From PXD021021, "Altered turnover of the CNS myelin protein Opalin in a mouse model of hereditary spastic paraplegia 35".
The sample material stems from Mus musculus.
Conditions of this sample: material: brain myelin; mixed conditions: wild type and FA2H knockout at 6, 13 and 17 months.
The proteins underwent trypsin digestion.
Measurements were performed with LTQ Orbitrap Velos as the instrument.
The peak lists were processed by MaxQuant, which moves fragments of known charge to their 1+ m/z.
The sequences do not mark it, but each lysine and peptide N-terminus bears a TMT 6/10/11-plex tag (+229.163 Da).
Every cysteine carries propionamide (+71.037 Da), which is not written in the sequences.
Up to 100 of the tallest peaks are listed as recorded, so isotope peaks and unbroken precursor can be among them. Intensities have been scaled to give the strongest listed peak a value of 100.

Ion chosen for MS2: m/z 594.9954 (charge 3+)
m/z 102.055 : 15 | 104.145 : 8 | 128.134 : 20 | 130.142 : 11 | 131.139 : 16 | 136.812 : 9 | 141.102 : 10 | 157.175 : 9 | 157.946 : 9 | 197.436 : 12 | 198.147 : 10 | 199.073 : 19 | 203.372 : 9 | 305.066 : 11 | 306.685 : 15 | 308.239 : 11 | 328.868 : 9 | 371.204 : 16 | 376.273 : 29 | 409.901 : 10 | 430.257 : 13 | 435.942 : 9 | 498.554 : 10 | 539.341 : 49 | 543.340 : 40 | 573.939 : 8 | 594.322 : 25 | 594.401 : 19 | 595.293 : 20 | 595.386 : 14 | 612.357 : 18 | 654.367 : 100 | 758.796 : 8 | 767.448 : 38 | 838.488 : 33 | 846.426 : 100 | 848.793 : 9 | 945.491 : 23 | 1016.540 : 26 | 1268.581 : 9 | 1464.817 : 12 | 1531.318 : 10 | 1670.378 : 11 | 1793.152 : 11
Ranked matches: {"EAICEVALDYK": "99%"}
Calculated monoisotopic mass: 1781.9639 Da
Error: +0.3 ppm
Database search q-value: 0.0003
From protein: Spectrin beta chain, non-erythrocytic 1 (Sptbn1, Q62261)
Precursor neutral mass: 1781.964 Da
Fragment ions:
102.055: immonium E
128.134: reporter ion
130.142: reporter ion
131.139: reporter ion
376.273: y1
430.257: b2
539.341: y2
543.340: b3
654.367: y3
767.448: y4
838.488: y5
846.426: b5
945.491: b6
1016.540: b7